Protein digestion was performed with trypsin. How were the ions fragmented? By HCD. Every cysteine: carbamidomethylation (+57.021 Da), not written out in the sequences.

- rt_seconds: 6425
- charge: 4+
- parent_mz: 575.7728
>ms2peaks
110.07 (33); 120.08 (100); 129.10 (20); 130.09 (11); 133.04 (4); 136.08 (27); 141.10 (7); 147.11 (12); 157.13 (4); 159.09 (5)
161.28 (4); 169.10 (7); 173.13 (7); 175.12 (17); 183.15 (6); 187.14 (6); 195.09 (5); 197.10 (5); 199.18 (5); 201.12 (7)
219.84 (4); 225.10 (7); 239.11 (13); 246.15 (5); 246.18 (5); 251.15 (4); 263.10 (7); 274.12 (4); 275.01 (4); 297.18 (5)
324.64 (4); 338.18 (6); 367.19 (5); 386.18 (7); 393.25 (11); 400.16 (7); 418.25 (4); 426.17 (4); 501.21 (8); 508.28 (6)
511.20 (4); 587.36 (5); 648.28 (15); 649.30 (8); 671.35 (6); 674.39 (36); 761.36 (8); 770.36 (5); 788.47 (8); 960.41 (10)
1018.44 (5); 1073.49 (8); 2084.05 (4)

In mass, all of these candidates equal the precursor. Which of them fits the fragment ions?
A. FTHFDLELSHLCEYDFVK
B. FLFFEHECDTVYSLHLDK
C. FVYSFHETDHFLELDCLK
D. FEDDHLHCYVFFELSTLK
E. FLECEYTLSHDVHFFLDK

A
b and y ions with a match: 13 for A, 1 for B, 1 for C, 1 for D and 1 for E.

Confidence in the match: 99%
Fragment ions: 120.08 (immonium F); 110.07 (immonium H); 136.08 (immonium Y); 129.10 (y1-H2O); 648.28 (b5); 239.11 (int(TH)); 147.11 (y1); 130.09 (y1-NH3); 393.25 (y3); 960.41 (y7); 761.36 (b6); 649.30 (y10²⁺); 501.21 (int(THFD)); 1073.49 (y8); 173.13 (int(LS-CO)); 400.16 (int(HFD)); 201.12 (int(LS)); 386.18 (b3); 225.10 (int(SH)); 263.10 (int(FD)); 338.18 (int(LSH)); 671.35 (y5); 508.28 (y4); 197.10 (int(SH-CO)); 246.18 (y2); 770.36 (y12²⁺); 274.12 (int(LC)); 251.15 (int(HL)); 133.04 (immonium C(cam)); 324.64 (b5²⁺); 426.17 (int(YDF))